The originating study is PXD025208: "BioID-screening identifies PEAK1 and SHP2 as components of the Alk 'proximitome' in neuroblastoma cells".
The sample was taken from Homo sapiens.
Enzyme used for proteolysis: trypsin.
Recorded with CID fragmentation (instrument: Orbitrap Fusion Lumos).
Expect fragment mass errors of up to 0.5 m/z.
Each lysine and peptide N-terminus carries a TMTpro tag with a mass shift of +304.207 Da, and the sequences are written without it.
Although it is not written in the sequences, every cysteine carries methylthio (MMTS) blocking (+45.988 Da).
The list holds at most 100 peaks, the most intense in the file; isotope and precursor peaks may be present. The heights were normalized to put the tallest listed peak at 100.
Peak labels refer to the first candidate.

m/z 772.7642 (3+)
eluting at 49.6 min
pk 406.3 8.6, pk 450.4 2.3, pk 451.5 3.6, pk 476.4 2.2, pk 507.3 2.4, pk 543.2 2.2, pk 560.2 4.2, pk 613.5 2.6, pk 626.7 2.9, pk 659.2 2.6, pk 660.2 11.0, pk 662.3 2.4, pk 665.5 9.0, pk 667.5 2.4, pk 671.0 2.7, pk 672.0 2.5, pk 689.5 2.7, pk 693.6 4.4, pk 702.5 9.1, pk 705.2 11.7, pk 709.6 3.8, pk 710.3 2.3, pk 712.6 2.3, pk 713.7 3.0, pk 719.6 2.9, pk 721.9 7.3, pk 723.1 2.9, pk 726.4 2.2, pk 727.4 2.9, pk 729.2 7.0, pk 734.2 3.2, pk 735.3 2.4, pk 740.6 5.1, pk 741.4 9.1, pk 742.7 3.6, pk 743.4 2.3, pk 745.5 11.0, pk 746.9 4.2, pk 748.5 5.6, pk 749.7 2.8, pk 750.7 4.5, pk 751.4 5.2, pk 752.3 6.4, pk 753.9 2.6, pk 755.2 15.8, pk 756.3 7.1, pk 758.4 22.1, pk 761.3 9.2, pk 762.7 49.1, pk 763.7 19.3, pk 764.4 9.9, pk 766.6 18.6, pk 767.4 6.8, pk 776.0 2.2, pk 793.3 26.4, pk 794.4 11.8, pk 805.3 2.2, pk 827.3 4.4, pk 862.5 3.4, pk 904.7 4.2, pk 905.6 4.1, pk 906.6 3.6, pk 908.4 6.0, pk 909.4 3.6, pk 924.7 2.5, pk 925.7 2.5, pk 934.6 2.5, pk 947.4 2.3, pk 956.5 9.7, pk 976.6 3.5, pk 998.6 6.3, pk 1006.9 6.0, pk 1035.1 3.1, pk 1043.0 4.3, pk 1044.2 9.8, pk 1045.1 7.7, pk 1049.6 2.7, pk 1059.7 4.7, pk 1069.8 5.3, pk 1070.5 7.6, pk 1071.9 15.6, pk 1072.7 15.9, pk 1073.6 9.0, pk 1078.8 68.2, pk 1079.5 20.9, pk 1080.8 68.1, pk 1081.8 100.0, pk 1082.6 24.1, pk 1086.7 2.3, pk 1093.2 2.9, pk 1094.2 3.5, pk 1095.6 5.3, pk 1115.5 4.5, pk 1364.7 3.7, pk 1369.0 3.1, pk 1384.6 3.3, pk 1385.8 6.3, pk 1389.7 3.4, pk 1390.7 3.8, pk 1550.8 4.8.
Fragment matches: 406.3 b1, 450.4 y3, 507.3 b2, 665.5 b4, 671.0 y8²⁺, 705.2 b8²⁺, 748.5 b5-H2O, 762.7 b9²⁺, 766.6 b5, 767.4 b5 isotope, 776.0 y10²⁺, 793.3 y6, 794.4 y6 isotope, 908.4 y7, 909.4 y7 isotope, 956.5 y14²⁺, 976.6 b7, 1071.9 b14²⁺
Top candidate: TTSATPLKDNTQQFR
Confidence in the match: very strong
Elemental formula: C88[13C]14H168N24[15N]4O32
Calculated monoisotopic mass: 2315.2731 Da
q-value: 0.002
Taxon: Homo sapiens
Neutral mass: 2315.271 Da